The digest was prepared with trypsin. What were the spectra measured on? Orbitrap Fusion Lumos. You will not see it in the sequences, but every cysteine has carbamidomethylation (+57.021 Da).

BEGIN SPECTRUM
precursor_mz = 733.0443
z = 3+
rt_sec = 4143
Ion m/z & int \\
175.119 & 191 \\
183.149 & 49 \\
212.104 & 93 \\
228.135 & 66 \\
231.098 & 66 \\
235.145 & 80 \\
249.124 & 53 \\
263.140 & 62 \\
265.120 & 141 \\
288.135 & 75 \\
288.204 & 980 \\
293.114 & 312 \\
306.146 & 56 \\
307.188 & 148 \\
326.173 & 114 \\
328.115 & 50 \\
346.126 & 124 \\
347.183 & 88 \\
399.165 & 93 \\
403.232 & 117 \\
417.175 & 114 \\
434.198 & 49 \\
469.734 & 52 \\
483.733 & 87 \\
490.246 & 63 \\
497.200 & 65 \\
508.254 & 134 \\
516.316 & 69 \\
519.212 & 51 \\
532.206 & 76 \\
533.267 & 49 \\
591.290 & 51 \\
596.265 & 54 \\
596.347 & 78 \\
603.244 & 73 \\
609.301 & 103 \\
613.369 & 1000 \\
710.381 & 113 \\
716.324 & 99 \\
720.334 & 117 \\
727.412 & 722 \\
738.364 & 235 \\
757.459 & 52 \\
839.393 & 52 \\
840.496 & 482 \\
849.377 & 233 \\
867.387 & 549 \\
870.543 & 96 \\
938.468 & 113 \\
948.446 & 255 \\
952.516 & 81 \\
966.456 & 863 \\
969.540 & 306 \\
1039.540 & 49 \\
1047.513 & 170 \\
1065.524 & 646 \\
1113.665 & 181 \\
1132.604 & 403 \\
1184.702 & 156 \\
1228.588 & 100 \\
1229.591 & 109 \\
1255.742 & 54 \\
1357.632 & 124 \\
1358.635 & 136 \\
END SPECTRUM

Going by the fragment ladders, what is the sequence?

At charge 3+, a precursor m/z of 733.0443 gives a neutral mass of 2196.111 Da.

y ions in order from the C-terminus, measured from water plus a proton (19.018):
y1 175.119: +156.101 = R
y2 288.204: +113.085 = L/I
y3 403.232: +115.028 = D
y4 516.316: +113.084 = L/I
y5 613.369: +97.053 = P
y6 727.412: +114.043 = N
y7 840.496: +113.084 = L/I
y8 969.540: +129.044 = E
y9 1132.604: +163.064 = Y
From the end of the y ladder to the whole peptide (MH+): 1064.51 = residues not identified by this step

Start at 1.007 (a proton) and follow the b series from the N-terminus:
b? 508.254: +507.247 = residues not identified by this step
b? 609.301: +101.047 = T
b? 867.387: +258.086 = possibly E + E
b? 966.456: +99.069 = V
b? 1065.524: +99.068 = V
b? 1228.588: +163.064 = Y
b? 1357.632: +129.044 = E

Result: (507.247 Da)T(258.086 Da)VVYELNPLDLR, incomplete where a mass is shown. I and L are not distinguished.

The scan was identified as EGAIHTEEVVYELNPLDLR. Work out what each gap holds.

EGAIH weighs 507.244, for the gap of 507.247.
EE weighs 258.085, for the gap of 258.086.
Peptide mass: 2196.106 Da (calculated).

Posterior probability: 0.99
Fragment assignments: 175.12 (y1), 212.10 (int. NP), 228.14 (int. LN), 231.10 (int. TE), 235.15 (int. VY-28), 263.14 (int. VY), 265.12 (int. YE-28), 288.20 (y2), 293.11 (int. YE), 307.19 (y5(2+)), 326.17 (int. PLD), 403.23 (y3), 434.20 (b8(2+)), 483.73 (b9(2+)), 490.25 (b5-18), 497.20 (int. HTEE), 508.25 (b5), 516.32 (y4), 533.27 (b10(2+)), 591.29 (b6-18), 596.35 (y5-17), 609.30 (b6), 613.37 (y5), 710.38 (y6-17), 720.33 (b7-18), 727.41 (y6), 839.39 (a8), 840.50 (y7), 849.38 (b8-18), 867.39 (b8), 948.45 (b9-18), 952.52 (y8-17), 966.46 (b9), 969.54 (y8), 1047.51 (b10-18), 1065.52 (b10), 1132.60 (y9), 1228.59 (b11), 1229.59 (b11 M+1), 1357.63 (b12), 1358.64 (b12 M+1)